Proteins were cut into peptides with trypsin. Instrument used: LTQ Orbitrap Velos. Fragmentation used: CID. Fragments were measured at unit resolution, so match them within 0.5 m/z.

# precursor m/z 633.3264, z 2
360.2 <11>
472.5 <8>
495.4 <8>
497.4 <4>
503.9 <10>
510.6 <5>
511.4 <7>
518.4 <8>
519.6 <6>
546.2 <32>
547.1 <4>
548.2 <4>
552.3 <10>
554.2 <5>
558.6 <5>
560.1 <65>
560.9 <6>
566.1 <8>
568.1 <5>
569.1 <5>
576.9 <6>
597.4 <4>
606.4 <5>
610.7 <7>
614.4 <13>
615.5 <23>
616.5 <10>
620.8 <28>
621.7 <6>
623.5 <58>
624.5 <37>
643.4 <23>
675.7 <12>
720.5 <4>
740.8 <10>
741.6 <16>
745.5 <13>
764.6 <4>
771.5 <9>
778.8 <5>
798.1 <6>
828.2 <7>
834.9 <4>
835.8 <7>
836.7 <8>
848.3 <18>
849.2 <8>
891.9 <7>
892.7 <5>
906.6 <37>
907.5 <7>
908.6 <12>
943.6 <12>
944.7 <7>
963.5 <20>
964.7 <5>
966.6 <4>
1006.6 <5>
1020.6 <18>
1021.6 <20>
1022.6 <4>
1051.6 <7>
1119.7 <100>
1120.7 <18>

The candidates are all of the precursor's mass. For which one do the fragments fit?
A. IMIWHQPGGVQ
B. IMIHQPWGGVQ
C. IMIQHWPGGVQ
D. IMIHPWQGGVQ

B.

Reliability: very high
Identified fragments:
| m/z | ion |
|---|---|
| 360.2 | y4+ |
| 546.2 | y5+ |
| 643.4 | y6+ |
| 771.5 | y7+ |
| 908.6 | y8+ |
| 1021.6 | y9+ |
| 576.9 | y10++ |
| 495.4 | b4+ |
| 623.5 | b5+ |
| 720.5 | b6+ |
| 906.6 | b7+ |
| 963.5 | b8+ |
| 1020.6 | b9+ |
| 1119.7 | b10+ |
| 606.4 | b5-NH3+ |
| 547.1 | y5+ 13C |
| 907.5 | b7+ 13C |
| 964.7 | b8+ 13C |
| 1022.6 | y9+ 13C |
| 1120.7 | b10+ 13C |